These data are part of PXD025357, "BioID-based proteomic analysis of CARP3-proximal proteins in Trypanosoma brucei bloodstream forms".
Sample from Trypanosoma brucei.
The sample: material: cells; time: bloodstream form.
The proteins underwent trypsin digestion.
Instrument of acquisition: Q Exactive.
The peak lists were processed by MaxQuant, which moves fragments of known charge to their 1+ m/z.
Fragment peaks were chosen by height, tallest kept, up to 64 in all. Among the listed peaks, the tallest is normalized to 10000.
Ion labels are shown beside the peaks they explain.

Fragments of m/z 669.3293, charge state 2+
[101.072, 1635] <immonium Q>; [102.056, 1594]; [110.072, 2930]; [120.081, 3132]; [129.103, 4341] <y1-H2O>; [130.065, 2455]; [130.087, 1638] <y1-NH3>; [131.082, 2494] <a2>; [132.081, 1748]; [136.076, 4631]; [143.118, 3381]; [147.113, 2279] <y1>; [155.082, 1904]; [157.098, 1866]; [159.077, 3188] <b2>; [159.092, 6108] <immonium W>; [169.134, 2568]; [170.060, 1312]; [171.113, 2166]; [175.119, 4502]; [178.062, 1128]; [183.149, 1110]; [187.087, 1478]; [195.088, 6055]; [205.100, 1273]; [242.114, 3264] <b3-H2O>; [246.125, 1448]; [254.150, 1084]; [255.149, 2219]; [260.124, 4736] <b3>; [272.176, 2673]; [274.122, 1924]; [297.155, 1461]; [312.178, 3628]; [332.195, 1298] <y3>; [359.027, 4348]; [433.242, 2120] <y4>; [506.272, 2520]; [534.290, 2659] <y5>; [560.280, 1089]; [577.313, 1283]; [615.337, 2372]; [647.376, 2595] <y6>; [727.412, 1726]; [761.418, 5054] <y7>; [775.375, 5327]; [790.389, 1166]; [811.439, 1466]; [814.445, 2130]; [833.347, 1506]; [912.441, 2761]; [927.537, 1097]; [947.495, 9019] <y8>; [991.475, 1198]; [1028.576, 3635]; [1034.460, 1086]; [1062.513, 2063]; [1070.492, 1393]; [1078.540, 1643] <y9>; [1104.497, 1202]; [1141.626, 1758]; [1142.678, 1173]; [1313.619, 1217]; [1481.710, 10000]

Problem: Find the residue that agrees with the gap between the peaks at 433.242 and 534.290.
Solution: For a gap of 101.048, the match is threonine (T), with residue mass 101.048.

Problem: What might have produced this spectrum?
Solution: SATMWNLTTGQK
Confidence: almost certain
Alternatives: nothing close